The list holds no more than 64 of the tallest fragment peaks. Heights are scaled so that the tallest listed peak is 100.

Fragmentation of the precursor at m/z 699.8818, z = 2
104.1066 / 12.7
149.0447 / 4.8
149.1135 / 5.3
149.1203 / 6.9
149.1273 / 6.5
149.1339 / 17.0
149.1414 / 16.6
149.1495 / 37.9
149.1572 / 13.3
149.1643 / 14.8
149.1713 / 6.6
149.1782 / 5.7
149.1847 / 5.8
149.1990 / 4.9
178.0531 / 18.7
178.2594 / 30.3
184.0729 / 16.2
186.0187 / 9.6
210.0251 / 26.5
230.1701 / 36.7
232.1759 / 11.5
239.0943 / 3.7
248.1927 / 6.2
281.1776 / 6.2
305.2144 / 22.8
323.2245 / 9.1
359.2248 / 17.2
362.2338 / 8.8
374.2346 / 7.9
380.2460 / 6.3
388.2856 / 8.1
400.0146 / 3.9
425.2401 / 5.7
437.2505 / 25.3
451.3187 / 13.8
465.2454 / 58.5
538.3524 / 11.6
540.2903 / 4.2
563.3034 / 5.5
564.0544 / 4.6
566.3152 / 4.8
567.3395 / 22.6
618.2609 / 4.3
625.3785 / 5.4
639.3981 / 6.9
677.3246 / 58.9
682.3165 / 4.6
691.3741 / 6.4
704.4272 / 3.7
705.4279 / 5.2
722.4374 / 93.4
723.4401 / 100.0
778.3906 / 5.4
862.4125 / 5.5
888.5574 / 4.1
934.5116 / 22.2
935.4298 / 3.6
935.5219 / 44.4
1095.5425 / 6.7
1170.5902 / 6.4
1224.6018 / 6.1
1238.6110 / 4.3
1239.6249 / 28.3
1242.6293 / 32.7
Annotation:
- y1, 451.3187
- y2, 538.3524
- y3, 625.3785
- y4, 722.4374
- y6, 934.5116
- b1, 465.2454
- b3, 677.3246
- y4-H2O, 704.4272
- a1, 437.2505
- precursor-NH3^2, 691.3741
- tag ion, 305.2144
Peptide call: (+304.21)-C(+57.02)PDPSSK(+304.21), high, 99%
Molecular formula: C47[13C]14H101N11[15N]4O19S
Calculated mass: 1397.7470 Da
Precursor mass error: +1.5 ppm
Explained intensity: 31%
Backbone bonds with an ion: 5 of 6
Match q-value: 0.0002
Protein match: Nascent polypeptide-associated complex subunit alpha, muscle-specific form (Naca, P70670)
Observed mass: 1397.749 Da

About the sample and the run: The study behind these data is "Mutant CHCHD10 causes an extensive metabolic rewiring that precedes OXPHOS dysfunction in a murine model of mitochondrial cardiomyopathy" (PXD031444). Sample organism: Mus musculus. Peptides were produced with trypsin as the protease. Fragmentation: HCD; instrument: Orbitrap Fusion Lumos.